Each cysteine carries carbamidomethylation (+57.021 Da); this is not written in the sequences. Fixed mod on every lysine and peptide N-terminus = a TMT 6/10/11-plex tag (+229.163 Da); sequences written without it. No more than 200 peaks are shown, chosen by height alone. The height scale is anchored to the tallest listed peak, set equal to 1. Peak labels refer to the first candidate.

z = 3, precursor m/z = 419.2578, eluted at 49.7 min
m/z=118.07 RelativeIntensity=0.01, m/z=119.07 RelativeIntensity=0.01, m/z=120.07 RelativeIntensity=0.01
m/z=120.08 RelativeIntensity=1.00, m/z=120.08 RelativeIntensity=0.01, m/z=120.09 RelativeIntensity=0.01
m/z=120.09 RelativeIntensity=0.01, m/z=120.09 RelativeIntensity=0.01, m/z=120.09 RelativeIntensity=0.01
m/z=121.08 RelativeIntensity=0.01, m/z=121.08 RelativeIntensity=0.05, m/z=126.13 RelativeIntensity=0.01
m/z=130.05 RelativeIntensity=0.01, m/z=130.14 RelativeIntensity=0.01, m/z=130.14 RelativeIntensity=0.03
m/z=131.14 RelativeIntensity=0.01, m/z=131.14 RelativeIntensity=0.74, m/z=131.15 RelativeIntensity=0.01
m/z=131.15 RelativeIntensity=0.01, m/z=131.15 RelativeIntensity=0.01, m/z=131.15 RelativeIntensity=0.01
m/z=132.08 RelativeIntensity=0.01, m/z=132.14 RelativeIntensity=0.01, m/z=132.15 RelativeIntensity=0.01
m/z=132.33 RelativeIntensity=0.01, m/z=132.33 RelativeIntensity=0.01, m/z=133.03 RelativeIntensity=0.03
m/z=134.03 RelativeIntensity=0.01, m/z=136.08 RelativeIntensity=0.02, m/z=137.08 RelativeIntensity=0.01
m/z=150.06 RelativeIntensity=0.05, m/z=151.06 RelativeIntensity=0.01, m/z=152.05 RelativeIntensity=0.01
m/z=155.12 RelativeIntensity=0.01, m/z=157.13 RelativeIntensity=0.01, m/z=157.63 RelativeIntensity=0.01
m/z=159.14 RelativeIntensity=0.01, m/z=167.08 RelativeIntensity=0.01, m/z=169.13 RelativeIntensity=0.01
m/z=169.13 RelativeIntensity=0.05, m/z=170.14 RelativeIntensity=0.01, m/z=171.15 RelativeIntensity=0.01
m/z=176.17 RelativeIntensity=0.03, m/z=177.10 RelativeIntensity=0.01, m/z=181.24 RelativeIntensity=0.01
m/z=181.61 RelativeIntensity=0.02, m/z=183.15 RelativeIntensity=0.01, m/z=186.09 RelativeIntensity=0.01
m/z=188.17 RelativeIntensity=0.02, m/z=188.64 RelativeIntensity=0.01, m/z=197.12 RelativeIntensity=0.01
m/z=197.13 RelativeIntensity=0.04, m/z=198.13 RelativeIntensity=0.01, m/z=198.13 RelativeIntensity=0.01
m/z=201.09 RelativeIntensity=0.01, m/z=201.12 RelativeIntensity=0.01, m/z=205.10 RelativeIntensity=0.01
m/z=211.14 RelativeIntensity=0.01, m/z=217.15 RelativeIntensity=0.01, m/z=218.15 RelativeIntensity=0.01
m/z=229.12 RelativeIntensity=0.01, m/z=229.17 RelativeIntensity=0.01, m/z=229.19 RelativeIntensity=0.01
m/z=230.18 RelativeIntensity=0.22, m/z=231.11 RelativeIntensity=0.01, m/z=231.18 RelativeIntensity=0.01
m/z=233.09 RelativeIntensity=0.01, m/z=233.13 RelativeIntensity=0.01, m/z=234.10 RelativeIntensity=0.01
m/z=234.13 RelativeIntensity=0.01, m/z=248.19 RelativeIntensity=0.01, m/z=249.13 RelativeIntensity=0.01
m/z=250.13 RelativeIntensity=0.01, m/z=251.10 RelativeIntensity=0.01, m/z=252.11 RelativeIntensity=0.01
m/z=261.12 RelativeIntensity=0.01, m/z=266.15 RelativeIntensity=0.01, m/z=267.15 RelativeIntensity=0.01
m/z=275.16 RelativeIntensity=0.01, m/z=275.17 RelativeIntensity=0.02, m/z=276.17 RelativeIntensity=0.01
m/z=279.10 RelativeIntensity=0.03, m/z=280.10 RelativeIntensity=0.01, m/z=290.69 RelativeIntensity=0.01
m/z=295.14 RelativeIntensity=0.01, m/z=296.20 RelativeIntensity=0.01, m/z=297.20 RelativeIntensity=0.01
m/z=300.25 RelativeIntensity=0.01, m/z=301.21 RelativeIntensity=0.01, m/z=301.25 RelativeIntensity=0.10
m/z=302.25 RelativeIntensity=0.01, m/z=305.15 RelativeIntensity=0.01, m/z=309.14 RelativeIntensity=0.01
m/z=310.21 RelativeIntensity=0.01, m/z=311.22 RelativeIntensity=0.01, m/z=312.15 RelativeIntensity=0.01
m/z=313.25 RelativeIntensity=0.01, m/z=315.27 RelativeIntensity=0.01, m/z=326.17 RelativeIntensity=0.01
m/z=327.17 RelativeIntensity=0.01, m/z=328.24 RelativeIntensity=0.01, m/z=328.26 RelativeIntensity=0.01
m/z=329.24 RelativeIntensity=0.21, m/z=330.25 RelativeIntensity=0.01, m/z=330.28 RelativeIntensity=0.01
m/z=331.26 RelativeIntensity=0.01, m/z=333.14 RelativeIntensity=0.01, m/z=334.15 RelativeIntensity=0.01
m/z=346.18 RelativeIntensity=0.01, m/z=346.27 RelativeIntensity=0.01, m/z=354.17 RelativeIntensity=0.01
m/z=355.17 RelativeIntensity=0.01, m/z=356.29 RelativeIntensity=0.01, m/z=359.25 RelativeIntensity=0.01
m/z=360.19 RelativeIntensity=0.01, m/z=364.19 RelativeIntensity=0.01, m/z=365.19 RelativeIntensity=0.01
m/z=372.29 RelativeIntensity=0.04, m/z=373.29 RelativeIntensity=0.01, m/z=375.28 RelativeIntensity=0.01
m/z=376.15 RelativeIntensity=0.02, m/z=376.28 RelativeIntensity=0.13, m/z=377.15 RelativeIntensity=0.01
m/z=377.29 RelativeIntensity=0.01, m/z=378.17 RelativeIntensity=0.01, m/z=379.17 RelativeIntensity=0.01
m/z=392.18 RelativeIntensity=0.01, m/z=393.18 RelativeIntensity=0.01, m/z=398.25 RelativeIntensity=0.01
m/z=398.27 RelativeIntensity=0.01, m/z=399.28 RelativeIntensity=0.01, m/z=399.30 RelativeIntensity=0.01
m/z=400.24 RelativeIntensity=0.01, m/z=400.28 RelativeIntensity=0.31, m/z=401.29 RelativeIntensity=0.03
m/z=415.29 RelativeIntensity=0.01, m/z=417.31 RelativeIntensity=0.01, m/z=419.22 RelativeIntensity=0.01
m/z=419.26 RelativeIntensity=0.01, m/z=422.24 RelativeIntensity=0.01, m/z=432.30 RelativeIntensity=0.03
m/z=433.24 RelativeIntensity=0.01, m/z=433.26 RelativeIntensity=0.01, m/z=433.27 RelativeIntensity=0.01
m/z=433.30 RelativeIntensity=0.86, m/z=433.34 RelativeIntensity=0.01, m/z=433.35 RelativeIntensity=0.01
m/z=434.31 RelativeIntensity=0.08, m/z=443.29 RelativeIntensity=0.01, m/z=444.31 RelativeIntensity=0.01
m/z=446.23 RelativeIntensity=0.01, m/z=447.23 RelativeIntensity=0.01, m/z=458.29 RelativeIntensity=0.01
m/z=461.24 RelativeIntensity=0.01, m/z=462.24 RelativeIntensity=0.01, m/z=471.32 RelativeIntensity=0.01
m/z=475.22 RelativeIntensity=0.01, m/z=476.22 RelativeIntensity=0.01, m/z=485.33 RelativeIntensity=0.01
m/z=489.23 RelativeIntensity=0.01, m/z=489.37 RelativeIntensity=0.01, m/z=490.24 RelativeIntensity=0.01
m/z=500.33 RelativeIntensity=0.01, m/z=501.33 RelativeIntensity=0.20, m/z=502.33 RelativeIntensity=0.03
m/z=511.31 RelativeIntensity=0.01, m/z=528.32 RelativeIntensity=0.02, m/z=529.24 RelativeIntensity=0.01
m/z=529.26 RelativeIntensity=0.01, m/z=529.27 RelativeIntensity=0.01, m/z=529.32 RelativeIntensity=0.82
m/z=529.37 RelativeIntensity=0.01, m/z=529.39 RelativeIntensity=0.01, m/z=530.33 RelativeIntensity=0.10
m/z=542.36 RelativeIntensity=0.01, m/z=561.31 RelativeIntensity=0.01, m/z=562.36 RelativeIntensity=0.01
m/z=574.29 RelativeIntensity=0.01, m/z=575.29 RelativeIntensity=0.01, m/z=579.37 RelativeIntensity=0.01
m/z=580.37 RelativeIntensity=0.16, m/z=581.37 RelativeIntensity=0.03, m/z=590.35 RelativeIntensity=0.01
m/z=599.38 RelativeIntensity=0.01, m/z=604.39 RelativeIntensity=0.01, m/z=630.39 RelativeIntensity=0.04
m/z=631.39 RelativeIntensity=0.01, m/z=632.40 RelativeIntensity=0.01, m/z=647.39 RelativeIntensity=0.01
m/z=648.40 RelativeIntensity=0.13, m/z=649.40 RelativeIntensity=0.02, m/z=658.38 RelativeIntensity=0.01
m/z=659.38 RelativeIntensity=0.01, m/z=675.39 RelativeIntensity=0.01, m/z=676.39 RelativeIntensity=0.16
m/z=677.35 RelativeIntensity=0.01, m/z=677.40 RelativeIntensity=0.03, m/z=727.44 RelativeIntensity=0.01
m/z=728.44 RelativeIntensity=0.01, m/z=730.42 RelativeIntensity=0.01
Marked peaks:
- 120.08: immonium F
- 433.30: y2+
- 529.32: b3+
- 131.14: reporter ion
- 400.28: b2+
- 329.24: b1+
- 501.33: a3+
- 580.37: y3+
- 676.39: b4+
- 648.40: a4+
- 376.28: y1+
- 530.33: b3+ isotope
- 301.25: a1+
- 434.31: y2+ isotope
- 372.29: a2+
- 677.40: b4+ isotope
- 401.29: b2+ isotope
- 502.33: a3+ isotope
- 130.14: reporter ion
- 581.37: y3+ isotope
- 649.40: a4+ isotope
- 330.25: b1+ isotope
- 131.15: reporter ion
- 658.38: b4-H2O+
- 727.44: y4+
- 377.29: y1+ isotope
- 131.15: reporter ion
- 415.29: y2-H2O+
- 290.69: y3++
- 302.25: a1+ isotope
- 188.64: y1++
- 131.15: reporter ion
- 419.26: precursor+++
- 131.14: reporter ion
- 511.31: b3-H2O+
- 373.29: a2+ isotope
- 359.25: y1-NH3+
- 562.36: y3-H2O+
- 659.38: b4-H2O+ isotope
- 217.15: y2++
- 728.44: y4+ isotope
- 126.13: reporter ion
- 130.14: reporter ion
Peptide call: VAEFFGK
Match probability: 99%
Modified residues: only the fixed ones; Mass error: +10.9 ppm; Intensity explained: 81%; Measured neutral mass: 1254.752 Da; Stretches of unproven order: none

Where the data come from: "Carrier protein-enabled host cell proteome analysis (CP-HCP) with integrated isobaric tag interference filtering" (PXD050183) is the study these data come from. The sample was obtained from Escherichia coli. The study tests how a high-abundance recombinant protein (BSA) interferes with quantification of E. coli host cell proteins in TMT-multiplexed carrier-proteome experiments. It compares MS2 and MS3 (SPS with real-time search) acquisition methods and introduces an interference detection channel to flag co-isolation and co-fragmentation. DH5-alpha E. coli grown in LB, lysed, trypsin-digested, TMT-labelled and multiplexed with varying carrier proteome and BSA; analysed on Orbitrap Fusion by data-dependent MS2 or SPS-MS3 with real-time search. Conditions of this sample: strain: DH5-alpha; material: cell lysate digest; medium: LB broth. Digestion: trypsin. The instrument in this experiment was Orbitrap Fusion; ions were fragmented by HCD.